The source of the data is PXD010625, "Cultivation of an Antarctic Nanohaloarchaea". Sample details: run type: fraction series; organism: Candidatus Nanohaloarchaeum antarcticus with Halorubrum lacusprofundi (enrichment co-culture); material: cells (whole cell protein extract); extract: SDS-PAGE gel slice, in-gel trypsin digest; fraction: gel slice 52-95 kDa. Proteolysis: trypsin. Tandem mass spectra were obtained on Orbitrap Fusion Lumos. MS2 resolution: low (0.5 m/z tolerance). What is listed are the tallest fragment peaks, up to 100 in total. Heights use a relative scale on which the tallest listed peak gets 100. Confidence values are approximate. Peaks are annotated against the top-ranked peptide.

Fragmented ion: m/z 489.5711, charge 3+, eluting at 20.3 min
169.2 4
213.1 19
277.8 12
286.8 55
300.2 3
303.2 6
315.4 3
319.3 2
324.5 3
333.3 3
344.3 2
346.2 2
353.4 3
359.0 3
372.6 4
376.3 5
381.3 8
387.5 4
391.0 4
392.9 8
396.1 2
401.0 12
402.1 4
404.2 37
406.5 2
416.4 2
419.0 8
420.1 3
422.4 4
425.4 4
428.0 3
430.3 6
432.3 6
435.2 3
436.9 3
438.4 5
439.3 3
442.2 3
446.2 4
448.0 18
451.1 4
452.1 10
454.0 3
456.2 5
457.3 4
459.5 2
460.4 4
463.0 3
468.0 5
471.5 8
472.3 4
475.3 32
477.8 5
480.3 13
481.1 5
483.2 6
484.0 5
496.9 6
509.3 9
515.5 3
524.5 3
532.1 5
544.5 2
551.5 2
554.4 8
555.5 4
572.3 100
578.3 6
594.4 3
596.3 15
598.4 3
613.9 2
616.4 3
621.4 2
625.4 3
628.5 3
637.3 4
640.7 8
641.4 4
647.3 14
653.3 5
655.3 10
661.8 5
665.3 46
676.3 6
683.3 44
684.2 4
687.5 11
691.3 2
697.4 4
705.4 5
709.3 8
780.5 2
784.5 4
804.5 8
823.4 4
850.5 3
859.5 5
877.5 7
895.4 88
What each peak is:
y6²⁺	286.8
y3	303.2
b3	381.3
y4	404.2
b9²⁺	448.0
b4	452.1
y5	475.3
b5	509.3
y6-H2O	554.4
y6-H2O 13C	555.5
y6	572.3
b6-H2O	578.3
b6	596.3
b14²⁺	647.3
b7-H2O	665.3
b7	683.3
b7 13C	684.2
y7	687.5
y8	784.5
b9	895.4
Best hit: [+57.0215]-SVHAGSSPDPATGAR
Match confidence: tentative
Also possible: SVH[+57.0215]AGSSPDPATGAR (doubtful)
Observed mass: 1465.691 Da